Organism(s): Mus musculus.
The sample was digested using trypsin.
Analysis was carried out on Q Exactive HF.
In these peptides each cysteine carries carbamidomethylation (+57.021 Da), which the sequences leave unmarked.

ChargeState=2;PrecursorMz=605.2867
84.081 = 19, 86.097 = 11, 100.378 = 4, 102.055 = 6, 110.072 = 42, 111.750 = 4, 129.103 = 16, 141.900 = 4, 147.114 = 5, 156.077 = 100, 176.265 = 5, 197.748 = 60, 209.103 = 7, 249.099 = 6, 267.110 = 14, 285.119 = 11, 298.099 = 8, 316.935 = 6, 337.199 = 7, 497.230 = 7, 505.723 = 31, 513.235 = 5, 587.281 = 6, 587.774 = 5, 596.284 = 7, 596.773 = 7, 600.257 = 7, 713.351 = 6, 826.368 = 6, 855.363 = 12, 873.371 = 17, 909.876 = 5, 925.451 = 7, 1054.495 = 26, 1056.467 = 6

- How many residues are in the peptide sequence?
  10 residues long.

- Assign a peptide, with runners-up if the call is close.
  1) KAHCLSEVEH (prob. 99%)

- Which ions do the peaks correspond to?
  y1+ (156.077), immonium H (110.072), y8++ (505.723), b9+ (1054.495), immonium K-NH3 (84.081), y7+ (873.371), y2-H2O+ (267.110), y7-H2O+ (855.363), immonium L/I (86.097), y2+ (285.119), int HC (298.099), y5+ (600.257), b8+ (925.451), int AH (209.103), precursor-H2O++ (596.284), b3+ (337.199), precursor-NH3++ (596.773), b4+ (497.230), immonium E (102.055), y6+ (713.351), y4+ (513.235)

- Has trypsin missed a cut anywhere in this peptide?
  1 missed, following K1.